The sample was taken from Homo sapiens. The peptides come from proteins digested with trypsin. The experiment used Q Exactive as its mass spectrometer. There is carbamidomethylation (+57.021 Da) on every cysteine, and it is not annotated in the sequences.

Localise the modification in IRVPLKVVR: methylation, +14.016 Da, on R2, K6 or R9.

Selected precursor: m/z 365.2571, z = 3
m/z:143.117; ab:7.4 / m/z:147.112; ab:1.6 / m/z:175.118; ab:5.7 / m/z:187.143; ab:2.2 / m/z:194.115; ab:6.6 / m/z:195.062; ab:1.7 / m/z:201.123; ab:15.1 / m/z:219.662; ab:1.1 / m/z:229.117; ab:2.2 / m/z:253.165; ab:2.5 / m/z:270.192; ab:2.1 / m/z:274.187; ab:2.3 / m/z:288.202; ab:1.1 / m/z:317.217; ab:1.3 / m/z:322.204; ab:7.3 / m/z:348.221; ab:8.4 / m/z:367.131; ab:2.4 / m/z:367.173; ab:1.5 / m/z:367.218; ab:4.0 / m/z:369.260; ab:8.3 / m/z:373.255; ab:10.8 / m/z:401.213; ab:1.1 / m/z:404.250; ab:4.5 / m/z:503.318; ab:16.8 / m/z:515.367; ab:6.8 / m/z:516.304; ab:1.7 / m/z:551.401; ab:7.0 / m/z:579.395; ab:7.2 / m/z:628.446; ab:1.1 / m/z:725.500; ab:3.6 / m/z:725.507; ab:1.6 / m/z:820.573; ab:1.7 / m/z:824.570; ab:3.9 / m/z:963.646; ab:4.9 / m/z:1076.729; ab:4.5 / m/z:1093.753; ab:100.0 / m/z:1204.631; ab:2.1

Answer: K6 (IRVPLK[Methyl]VVR). ion(s): y1 at 175.118, y2 at 274.187 and y3 at 373.255 | fits: K6 | does not fit: R9. When tested against b3 at 369.260, y4 at 515.367 and b5 at 579.395, the placement at K6 holds and the placement at R2 does not.

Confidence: fairly confident
Peak assignments: y1 (175.118) | y2 (274.187) | y3 (373.255) | y4 (515.367) | y5 (628.446) | y6 (725.500) | y7 (824.570) | b2 (270.192) | b3 (369.260) | b5 (579.395) | b7 (820.573) | y8-NH3 (963.646) | b2-NH3 (253.165) | a5 (551.401) | prec (1093.753)